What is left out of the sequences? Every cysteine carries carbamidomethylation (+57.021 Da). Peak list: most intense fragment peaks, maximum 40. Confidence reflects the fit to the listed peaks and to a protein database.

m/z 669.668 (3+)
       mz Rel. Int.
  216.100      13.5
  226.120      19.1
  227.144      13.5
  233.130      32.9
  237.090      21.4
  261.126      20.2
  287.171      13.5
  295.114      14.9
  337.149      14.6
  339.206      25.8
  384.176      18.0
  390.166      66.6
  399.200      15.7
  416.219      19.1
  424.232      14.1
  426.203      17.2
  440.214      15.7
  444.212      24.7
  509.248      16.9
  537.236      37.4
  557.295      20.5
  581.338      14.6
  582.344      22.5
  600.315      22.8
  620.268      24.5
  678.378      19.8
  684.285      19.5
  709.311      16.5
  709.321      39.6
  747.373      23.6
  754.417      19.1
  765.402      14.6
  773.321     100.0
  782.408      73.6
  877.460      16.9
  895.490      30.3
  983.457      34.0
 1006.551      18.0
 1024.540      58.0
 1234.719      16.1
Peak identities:
- y2 +M(ox)A, 237.090
- y6, 773.321
- y8 +PI, 983.457
- b3 +TGG, 216.100
- b5 +VE, 444.212
- b8 +PQL, 782.408
- b9 +L, 895.490
- b10 +E, 1024.540
- y6-CH4SO, 709.321
- b5-H2O, 426.203
- a5, 416.219
- a8, 754.417
- int(PQL), 339.206
- int(PYE), 390.166
- int(PYEF), 537.236
- int(PIPYEF), 747.373
Top hit: TGGVEPQLLEPIPYEFM(ox)A (prob. 90%)
Elemental formula: C92H139N19O29S | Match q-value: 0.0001 | Residues the ladder does not order: T1-G3, V4-E5, P6-L8, P11-I12, P13-F16, M17-A18

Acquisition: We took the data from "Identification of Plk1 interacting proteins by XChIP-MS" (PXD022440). Sample organism: Xenopus laevis. Sample details: material: chromatin immunoprecipitate from sperm nuclei replicated in egg extract; extract: formaldehyde cross-linked chromatin immunoprecipitation, in-gel tryptic digest. The proteins were cleaved with trypsin. Spectrometer: TripleTOF 4600.